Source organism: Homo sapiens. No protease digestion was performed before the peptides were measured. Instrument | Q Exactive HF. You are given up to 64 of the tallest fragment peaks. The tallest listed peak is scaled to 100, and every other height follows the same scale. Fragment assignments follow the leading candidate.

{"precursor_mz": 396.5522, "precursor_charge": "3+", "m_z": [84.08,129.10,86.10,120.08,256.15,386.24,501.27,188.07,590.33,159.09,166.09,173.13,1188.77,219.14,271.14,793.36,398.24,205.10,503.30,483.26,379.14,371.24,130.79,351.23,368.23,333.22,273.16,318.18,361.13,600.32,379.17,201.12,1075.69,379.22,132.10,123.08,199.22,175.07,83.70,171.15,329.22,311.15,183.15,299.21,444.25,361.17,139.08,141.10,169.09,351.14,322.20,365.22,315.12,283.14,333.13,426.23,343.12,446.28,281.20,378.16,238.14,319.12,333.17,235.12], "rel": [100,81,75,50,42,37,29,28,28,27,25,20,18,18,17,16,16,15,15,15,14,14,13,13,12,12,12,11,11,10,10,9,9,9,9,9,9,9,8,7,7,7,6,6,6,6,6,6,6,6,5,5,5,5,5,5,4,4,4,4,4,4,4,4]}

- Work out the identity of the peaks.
  205.10 is y1, 318.18 is y2, 446.28 is y3, 503.30 is y4, 590.33 is y5, 329.22 is b3, 444.25 is b4, 501.27 is b5, 426.23 is b4-18, 483.26 is b5-18, 273.16 is internal-SGK, 299.21 is internal-GKL, 386.24 is internal-SGKL, 84.08 is imm K-17, 86.10 is imm L/I, 159.09 is imm W

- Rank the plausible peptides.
  KTVDGPSGKLW
ID confidence: firm

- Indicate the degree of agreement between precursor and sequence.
  Using the theoretical m/z of 396.5522, one obtains an error of +0.1 ppm.